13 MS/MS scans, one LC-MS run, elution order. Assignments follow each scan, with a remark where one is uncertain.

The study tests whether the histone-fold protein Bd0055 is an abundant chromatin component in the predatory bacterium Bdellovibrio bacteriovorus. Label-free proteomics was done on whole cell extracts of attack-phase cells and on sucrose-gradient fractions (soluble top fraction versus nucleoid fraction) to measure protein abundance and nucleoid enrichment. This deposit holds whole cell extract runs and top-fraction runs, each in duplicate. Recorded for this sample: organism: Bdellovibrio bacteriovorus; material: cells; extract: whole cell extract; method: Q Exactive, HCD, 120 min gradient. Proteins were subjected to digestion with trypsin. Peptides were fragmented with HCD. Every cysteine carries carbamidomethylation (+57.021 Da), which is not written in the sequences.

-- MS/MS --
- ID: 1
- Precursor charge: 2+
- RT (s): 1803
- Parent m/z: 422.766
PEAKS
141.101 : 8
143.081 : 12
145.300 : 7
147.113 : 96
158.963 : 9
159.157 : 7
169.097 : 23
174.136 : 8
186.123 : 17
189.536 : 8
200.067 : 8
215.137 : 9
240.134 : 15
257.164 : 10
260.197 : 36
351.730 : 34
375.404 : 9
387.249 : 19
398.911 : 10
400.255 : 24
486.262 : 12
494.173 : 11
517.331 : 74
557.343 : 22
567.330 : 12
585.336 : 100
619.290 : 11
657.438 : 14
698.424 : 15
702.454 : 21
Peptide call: KGAGSAILK - 40% or none of these - 60%
What each peak is:
147.113,y1
169.097,b2-NH3
186.123,b2
240.134,b3-NH3
257.164,b3
260.197,y2
557.343,a7
567.330,b7-H2O
585.336,b7
698.424,b8

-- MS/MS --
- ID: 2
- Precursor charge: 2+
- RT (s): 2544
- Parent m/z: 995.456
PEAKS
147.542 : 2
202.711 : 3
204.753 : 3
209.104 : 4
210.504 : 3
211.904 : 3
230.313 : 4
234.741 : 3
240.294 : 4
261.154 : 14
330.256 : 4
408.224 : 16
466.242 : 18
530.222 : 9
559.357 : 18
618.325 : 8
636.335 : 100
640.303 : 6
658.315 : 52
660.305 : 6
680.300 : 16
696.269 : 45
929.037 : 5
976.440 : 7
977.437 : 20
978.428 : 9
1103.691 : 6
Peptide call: none found

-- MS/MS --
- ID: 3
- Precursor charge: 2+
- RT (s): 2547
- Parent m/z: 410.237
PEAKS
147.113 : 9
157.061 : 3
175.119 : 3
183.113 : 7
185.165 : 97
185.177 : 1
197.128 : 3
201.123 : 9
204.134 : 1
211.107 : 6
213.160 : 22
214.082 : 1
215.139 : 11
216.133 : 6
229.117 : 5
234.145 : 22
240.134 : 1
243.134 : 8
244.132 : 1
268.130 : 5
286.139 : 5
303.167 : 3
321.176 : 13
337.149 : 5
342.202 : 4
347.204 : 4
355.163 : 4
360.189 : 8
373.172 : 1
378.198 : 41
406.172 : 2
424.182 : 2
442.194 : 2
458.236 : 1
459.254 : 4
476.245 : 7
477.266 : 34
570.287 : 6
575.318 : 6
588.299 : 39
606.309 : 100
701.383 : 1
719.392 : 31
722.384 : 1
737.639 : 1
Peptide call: none found

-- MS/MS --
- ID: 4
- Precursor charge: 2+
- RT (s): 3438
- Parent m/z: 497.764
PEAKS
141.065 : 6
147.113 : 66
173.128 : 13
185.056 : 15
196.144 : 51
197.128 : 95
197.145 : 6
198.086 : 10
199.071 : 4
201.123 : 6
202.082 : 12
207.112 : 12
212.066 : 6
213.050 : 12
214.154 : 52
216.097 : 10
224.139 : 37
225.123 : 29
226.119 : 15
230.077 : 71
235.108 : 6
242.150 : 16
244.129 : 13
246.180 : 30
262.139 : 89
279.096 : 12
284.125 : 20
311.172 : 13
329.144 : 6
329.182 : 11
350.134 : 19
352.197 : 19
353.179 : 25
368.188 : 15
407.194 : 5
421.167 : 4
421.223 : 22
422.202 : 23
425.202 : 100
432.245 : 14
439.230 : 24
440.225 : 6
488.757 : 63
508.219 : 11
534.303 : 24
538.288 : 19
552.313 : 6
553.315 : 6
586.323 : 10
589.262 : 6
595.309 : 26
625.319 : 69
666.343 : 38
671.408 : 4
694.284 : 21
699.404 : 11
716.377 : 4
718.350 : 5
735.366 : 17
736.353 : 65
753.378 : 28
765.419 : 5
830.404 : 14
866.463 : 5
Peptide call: QLQSIYDK - 90%
Matched intensity: 58%; Residues the ladder does not order: none
What each peak is:
147.113,y1
173.128,internal-SI-CO
198.086,internal-QS-H2O
201.123,internal-SI
214.154,a2
216.097,internal-QS
224.139,b2-H2O
225.123,b2-NH3
242.150,b2
244.129,y2-H2O
262.139,y2
279.096,internal-YD
311.172,internal-LQS-H2O
329.182,internal-LQS
352.197,b3-H2O
353.179,b3-NH3
368.188,y6-H2O++
407.194,y3-H2O
425.202,y3
439.230,b4-H2O
488.757,precursor-H2O++
538.288,y4
552.313,b5-H2O
625.319,y5
735.366,y6-H2O
736.353,y6-NH3
753.378,y6
830.404,b7-H2O
866.463,y7
Probably mixed in: DNVAYADVK [z=2] - b2 230.077, y2 246.180, b3 329.144, y4 432.245, y5 595.309, y6 666.343

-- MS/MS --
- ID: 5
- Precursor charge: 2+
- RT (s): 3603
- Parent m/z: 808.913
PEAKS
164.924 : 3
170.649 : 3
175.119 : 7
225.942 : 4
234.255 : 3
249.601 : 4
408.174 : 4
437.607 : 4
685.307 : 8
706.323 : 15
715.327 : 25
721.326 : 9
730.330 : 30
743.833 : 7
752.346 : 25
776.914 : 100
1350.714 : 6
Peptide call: unknown

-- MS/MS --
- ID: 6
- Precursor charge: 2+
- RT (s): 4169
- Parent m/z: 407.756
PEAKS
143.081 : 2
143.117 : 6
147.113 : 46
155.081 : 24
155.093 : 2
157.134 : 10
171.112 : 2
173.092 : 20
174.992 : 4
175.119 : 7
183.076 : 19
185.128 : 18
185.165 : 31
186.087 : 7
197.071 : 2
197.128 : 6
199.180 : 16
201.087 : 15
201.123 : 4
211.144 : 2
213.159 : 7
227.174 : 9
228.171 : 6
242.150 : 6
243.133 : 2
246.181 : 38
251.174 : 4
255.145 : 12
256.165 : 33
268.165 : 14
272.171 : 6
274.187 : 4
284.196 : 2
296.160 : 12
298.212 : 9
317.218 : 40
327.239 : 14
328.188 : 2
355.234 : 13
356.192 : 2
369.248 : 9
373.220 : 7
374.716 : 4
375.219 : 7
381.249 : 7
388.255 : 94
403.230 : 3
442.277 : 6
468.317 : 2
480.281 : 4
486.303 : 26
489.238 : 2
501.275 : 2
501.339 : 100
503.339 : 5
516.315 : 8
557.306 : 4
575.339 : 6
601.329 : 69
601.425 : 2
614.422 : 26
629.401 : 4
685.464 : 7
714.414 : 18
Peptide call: EAILAAVK - 90%
Matched intensity: 63%; Residues the ladder does not order: none
What each peak is:
143.081,internal-AA
143.117,internal-AV-CO
147.113,y1
157.134,internal-AI-CO
171.112,internal-AV
173.092,a2
183.076,b2-H2O
185.128,internal-AI
199.180,internal-IL-CO
201.087,b2
227.174,internal-IL
228.171,y2-H2O
242.150,internal-AAV
246.181,y2
251.174,y5++
256.165,internal-LAA
296.160,b3-H2O
298.212,internal-AIL
317.218,y3
355.234,internal-LAAV
369.248,internal-AILA
388.255,y4
480.281,b5-H2O
501.339,y5
614.422,y6
685.464,y7
Probably mixed in: VLDITPR [z=2] - y1 175.119, b2 213.159, y2 272.171, b3 328.188, y3 373.220, y4 486.303, y5 601.329, y6 714.414

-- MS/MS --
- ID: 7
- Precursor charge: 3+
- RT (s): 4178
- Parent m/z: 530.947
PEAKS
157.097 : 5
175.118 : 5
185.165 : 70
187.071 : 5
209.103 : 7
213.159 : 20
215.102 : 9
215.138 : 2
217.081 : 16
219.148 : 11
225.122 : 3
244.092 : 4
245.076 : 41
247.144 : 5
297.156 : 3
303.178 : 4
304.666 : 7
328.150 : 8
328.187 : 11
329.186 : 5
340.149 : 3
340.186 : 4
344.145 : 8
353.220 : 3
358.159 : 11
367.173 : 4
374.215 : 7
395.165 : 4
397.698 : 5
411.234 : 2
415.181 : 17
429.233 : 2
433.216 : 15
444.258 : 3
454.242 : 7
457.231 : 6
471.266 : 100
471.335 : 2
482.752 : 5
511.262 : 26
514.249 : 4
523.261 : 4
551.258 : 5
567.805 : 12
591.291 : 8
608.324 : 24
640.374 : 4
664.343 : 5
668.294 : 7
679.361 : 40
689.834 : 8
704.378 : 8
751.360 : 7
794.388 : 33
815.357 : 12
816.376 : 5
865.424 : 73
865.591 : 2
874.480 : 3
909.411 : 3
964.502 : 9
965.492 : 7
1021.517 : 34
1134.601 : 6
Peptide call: no peptide assigned
Some peaks fit a peptide that may have been co-isolated: GEGLLM[Oxidation]APTR [z=2] - y1 175.118, b2 187.071, b3 244.092, y4 444.258, y5 591.291, y6 704.378, y8 874.480

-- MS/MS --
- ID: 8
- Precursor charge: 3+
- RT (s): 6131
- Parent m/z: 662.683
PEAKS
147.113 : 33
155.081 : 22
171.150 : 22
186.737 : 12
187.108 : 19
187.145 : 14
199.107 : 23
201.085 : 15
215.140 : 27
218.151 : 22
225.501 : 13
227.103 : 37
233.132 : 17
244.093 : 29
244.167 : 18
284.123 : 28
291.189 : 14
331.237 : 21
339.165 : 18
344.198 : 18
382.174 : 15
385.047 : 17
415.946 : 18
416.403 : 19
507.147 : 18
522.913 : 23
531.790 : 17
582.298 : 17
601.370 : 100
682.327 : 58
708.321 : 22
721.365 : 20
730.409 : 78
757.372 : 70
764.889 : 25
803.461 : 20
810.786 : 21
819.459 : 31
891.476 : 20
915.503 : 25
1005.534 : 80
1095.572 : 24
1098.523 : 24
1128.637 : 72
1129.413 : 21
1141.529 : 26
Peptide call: no confident match

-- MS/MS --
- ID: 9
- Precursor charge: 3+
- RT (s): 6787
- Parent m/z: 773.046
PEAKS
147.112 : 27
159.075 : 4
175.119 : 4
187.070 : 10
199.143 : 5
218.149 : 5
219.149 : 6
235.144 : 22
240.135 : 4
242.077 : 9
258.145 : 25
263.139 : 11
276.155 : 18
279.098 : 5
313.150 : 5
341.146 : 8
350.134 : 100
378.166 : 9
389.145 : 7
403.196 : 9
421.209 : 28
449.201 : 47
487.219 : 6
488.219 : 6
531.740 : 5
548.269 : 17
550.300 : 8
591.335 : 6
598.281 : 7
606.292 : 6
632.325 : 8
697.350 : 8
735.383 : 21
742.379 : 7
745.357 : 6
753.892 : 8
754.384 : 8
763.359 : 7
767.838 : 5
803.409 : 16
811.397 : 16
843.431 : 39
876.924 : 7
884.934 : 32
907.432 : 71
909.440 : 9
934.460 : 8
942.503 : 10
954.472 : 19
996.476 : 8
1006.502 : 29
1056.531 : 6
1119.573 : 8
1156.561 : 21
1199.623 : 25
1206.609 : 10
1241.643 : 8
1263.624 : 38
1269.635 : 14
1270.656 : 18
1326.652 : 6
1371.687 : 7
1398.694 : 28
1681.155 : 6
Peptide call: unidentified

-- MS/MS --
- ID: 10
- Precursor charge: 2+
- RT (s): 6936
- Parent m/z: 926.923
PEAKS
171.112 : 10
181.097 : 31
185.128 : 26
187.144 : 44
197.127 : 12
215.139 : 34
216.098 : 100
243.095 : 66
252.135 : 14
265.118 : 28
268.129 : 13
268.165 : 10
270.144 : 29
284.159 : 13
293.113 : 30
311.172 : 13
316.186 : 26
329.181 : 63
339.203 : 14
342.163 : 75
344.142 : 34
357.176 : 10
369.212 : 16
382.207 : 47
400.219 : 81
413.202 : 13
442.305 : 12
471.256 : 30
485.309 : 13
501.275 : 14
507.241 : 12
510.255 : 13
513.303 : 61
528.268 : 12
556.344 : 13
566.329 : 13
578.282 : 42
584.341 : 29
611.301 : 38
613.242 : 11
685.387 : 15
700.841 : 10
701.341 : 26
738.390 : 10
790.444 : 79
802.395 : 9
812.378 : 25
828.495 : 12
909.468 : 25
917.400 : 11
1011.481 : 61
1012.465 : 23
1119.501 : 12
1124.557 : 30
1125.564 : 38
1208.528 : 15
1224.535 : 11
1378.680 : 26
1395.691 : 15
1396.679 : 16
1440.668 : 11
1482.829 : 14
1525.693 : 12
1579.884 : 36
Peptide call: not identified

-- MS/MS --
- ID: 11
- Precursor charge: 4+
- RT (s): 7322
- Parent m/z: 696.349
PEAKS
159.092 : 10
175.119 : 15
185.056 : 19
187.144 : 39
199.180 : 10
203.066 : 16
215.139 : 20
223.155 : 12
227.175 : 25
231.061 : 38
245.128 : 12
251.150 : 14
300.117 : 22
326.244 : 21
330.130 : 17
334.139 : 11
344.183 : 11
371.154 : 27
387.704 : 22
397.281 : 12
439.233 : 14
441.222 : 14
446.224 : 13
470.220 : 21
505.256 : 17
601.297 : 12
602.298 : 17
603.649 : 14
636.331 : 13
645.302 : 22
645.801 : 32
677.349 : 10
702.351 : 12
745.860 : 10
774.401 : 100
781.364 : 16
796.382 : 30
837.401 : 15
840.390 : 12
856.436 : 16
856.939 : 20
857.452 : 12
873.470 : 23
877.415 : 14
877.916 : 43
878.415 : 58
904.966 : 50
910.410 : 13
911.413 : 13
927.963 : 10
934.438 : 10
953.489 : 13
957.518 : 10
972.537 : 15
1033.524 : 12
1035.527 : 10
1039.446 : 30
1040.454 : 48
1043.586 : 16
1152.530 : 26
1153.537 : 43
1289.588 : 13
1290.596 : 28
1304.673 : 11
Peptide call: none found

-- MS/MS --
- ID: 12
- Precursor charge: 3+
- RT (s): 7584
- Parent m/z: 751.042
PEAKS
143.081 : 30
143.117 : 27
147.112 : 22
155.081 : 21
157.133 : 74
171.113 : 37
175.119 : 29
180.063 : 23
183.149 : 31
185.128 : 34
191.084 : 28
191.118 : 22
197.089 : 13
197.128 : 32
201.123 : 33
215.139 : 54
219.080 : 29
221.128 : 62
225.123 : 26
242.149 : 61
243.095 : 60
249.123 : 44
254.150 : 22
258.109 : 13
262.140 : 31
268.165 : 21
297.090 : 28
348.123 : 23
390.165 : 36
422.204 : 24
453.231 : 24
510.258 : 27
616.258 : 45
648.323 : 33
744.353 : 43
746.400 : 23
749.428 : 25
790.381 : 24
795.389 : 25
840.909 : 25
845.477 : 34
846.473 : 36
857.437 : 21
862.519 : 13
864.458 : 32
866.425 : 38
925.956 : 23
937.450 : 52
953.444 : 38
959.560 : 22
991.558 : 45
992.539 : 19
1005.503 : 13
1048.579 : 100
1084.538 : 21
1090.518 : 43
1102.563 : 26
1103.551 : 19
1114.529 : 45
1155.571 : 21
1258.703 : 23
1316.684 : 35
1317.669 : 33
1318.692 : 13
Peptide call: ELGTGLYLSNLHYLNWSDR - 90%
Matched intensity: 13%; Residues the ladder does not order: E1-T4, G5-L6, Y7-L11, L14-D18
What each peak is:
175.119,y1
215.139,a2
225.123,b2-H2O
790.381,y6
840.909,y13++
925.956,y15++
953.444,y7
1090.518,y8

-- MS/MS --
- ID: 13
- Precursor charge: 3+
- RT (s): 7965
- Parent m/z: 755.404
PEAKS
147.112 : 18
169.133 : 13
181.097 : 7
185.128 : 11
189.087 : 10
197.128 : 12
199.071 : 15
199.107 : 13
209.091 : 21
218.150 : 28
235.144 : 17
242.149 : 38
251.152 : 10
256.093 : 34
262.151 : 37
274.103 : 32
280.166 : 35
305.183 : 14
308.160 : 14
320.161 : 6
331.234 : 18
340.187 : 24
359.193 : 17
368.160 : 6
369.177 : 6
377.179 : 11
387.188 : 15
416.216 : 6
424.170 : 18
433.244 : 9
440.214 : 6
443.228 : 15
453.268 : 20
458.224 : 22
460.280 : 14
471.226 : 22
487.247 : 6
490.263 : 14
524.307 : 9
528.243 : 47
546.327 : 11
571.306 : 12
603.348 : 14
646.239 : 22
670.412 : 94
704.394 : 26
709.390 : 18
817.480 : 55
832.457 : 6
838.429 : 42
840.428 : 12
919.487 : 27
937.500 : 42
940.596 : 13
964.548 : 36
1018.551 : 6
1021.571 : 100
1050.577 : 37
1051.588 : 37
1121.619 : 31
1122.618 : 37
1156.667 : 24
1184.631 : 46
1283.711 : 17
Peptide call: no peptide assigned
Some peaks fit a peptide that may have been co-isolated: GALVFNPDGGGFDVSQTLLDSR [z=3] - b3 242.149, y2 262.151, y3 377.179, y4 490.263, y5 603.348, y6 704.394, y7 832.457, y8 919.487, y9 1018.551